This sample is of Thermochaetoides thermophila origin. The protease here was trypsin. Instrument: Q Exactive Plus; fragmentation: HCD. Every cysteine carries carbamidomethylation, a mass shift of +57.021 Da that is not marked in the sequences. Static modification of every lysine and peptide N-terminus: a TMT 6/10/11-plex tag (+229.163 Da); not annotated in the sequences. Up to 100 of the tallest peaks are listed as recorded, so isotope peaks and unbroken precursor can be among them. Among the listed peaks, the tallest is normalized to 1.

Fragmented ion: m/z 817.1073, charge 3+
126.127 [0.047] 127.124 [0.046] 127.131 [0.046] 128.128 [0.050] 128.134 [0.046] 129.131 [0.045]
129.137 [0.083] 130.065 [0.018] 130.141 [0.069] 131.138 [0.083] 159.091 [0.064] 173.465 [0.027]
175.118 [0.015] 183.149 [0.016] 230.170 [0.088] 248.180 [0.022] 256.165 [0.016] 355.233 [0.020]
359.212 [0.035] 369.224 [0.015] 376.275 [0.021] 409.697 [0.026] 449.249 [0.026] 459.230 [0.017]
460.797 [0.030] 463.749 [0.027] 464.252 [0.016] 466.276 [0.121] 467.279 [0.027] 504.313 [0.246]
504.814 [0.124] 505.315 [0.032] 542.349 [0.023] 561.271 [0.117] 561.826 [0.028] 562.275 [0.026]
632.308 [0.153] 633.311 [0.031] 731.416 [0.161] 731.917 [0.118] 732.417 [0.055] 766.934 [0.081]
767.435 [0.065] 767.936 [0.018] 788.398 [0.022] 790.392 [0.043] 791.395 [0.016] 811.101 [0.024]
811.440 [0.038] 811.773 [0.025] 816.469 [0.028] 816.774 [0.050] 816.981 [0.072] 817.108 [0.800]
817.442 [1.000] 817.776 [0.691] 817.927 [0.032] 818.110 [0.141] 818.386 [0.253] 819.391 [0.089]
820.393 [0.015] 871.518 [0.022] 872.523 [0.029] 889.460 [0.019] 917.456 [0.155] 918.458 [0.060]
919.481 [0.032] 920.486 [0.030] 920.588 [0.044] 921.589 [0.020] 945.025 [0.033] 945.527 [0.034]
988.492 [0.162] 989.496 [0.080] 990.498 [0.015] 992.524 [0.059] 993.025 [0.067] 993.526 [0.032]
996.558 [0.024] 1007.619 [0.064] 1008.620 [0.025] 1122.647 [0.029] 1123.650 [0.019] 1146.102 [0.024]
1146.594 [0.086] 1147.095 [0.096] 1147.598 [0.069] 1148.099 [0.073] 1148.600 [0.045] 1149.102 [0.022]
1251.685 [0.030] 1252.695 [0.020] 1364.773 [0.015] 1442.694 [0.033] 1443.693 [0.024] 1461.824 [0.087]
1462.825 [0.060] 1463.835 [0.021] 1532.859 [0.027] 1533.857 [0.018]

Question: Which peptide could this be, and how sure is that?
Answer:
  ESDAWVAPIEDSPKPPPR (0.99)

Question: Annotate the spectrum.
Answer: y1 at 175.12; y3 at 369.22; y4 at 466.28; y6 at 920.59; y6(2+) at 460.80; y7 at 1007.62; y7(2+) at 504.31; y8 at 1122.65; y8(2+) at 561.83; y9 at 1251.69; y10 at 1364.77; y11 at 1461.82; y11(2+) at 731.42; y12 at 1532.86; y12(2+) at 766.93; y15(2+) at 945.03; b1 at 359.21; b3 at 561.27; b4 at 632.31; b6 at 917.46; b7 at 988.49; b11 at 1442.69; b14(2+) at 992.52; y4-NH3 at 449.25; a6 at 889.46; parent-H2O(3+) at 811.10; parent(3+) at 817.11; int(SPK) at 542.35; imm W at 159.09; cleaved tag at 230.17; tag reporter at 126.13; tag reporter at 127.12; tag reporter at 127.13; tag reporter at 128.13; tag reporter at 128.13; tag reporter at 129.13; tag reporter at 129.14; tag reporter at 130.14; tag reporter at 131.14; y4+i at 467.28; y7(2+)+i at 504.81; y7(2+)+2i at 505.32; b3+i at 562.28; b4+i at 633.31; y11(2+)+i at 731.92; y11(2+)+2i at 732.42; y12(2+)+i at 767.44; y12(2+)+2i at 767.94; parent-H2O(3+)+i at 811.44; parent-H2O(3+)+2i at 811.77; parent(3+)+i at 817.44; parent(3+)+2i at 817.78; parent(3+)+3i at 818.11; b6+i at 918.46; y6+i at 921.59; y15(2+)+i at 945.53; b7+i at 989.50; b7+2i at 990.50; b14(2+)+i at 993.03; b14(2+)+2i at 993.53; y7+i at 1008.62; y8+i at 1123.65; y9+i at 1252.70; b11+i at 1443.69; y11+i at 1462.83; y11+2i at 1463.84; y12+i at 1533.86

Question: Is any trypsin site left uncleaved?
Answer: The peptide contains none.

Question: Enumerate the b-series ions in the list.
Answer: b1, b3, b4, b6, b7, b11 and b14.

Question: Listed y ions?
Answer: y1, y3, y4, y6, y7, y8, y9, y10, y11, y12 and y15.